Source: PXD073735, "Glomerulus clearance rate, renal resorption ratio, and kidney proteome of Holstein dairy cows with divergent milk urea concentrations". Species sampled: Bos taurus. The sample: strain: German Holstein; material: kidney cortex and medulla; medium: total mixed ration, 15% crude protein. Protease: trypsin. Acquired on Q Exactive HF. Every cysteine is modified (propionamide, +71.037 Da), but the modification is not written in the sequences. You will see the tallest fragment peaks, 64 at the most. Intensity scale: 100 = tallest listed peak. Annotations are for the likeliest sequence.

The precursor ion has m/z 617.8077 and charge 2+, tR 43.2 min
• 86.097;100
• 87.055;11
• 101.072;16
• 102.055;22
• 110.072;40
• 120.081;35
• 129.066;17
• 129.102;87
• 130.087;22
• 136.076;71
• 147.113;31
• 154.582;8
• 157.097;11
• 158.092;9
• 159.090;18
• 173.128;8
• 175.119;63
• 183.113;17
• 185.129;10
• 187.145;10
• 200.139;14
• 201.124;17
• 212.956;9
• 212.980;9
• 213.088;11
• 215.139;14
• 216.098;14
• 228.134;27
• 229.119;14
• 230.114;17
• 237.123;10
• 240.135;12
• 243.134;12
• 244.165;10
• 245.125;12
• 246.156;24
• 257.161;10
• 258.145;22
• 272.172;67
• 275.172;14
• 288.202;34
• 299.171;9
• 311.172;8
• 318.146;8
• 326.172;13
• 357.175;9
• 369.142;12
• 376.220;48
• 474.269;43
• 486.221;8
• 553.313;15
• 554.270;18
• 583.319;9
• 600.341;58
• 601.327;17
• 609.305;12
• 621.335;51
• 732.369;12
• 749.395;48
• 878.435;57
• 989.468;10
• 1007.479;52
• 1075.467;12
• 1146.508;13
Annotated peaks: {"175.119": "y1 +R", "288.202": "y2 +L", "474.269": "y4 +GE", "621.335": "y5 +F", "311.172": "y5 2+", "749.395": "y6 +Q", "878.435": "y7 +E", "1007.479": "y8 +E", "129.066": "b2 +AG", "228.134": "b3 +V", "357.175": "b4 +E", "486.221": "b5 +E", "158.092": "y1-NH3", "732.369": "y6-NH3", "989.468": "y8-H2O", "101.072": "a2", "200.139": "a3", "129.102": "internal GV-CO", "157.097": "internal GV", "201.124": "internal VE-CO", "215.139": "internal EL-CO", "229.119": "internal VE", "243.134": "internal EL", "86.097": "imm L/I", "102.055": "imm E", "120.081": "imm F"}
Best match: AGVEEQFGELR
ID confidence: 99%
PTMs: none
Calculated mass: 1233.5990 Da
Mass error: +1.5 ppm
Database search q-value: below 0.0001
Taxon: Bos taurus
Measured neutral mass: 1233.601 Da